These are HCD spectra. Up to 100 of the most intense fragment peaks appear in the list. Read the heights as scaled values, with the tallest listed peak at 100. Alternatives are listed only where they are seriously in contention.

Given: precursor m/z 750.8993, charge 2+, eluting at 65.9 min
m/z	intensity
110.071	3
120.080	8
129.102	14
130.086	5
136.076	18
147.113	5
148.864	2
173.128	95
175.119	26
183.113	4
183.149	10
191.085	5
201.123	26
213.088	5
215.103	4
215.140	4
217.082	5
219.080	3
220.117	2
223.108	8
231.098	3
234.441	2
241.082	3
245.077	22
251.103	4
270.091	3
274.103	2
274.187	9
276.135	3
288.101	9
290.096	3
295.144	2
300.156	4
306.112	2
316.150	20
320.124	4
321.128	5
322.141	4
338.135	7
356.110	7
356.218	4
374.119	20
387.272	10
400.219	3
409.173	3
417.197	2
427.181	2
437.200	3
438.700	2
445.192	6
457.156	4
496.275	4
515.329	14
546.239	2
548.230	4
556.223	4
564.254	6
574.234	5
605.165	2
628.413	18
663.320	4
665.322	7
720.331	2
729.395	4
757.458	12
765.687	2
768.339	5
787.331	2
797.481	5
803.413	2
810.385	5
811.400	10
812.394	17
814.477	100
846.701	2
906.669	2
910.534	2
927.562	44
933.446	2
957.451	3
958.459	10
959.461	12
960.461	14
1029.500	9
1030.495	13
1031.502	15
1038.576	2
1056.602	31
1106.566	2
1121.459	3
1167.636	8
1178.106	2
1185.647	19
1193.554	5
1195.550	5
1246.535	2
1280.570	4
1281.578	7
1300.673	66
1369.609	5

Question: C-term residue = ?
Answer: Residue: arginine (R).

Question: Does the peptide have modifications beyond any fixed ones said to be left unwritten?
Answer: No reportable modification.

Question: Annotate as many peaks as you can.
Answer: y1 (175.119) | y2 (274.187) | y3 (387.272) | y4 (515.329) | y5 (628.413) | y6 (757.458) | y7 (814.477) | y8 (927.562) | y9 (1056.602) | y10 (1185.647) | y11 (1300.673) | b2 (201.123) | b3 (316.150) | b4 (445.192) | b5 (574.234) | y8-NH3 (910.534) | y10-H2O (1167.636) | b2-H2O (183.113) | b4-H2O (427.181) | b5-H2O (556.223) | a2 (173.128) | a4 (417.197) | a5 (546.239) | internal-VD (215.103) | internal-DE-CO (217.082) | internal-DE (245.077) | internal-ELG (300.156) | internal-DEE-H2O (356.110) | internal-DEE (374.119)

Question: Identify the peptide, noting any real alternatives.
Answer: TVDEELGEIQLVR
ID confidence: confident

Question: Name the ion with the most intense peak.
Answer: That's y7 at m/z 814.477, in other words the last 7 residues (GEIQLVR), charge 1+.